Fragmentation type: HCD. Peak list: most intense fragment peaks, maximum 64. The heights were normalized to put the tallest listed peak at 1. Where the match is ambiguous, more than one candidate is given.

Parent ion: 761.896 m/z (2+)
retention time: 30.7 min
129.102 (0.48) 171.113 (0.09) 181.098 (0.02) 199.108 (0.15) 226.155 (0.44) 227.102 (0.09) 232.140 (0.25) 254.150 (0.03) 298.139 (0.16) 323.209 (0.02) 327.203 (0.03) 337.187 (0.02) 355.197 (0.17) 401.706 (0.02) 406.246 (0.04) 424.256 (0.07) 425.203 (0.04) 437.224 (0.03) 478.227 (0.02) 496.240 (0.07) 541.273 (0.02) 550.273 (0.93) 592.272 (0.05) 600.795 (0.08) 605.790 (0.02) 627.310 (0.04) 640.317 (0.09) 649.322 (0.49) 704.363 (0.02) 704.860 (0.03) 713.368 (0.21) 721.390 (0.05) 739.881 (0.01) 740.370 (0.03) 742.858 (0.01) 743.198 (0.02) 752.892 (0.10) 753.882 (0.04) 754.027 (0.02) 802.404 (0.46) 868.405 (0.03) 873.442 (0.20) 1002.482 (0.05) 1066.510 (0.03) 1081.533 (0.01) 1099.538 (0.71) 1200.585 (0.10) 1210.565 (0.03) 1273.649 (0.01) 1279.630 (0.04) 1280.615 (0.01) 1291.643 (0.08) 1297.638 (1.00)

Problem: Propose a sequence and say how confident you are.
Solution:
* PKPTPEAPISSADGR (confidence 0.99)

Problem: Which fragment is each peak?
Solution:
* 232.140 = y2
* 592.272 = y6
* 802.404 = y8
* 401.706 = y8++
* 873.442 = y9
* 437.224 = y9++
* 1002.482 = y10
* 1099.538 = y11
* 550.273 = y11++
* 1200.585 = y12
* 600.795 = y12++
* 1297.638 = y13
* 649.322 = y13++
* 713.368 = y14++
* 226.155 = b2
* 323.209 = b3
* 424.256 = b4
* 721.390 = b7
* 1291.643 = b13
* 1081.533 = y11-H2O
* 1279.630 = y13-H2O
* 1280.615 = y13-NH3
* 640.317 = y13-H2O++
* 704.860 = y14-NH3++
* 406.246 = b4-H2O
* 704.363 = b7-NH3
* 1273.649 = b13-H2O
* 752.892 = precursor-H2O++
* 171.113 = int PT-CO
* 181.098 = int PT-H2O
* 199.108 = int PT
* 227.102 = int PE
* 298.139 = int PEA
* 327.203 = int KPT
* 425.203 = int PTPE
* 496.240 = int PTPEA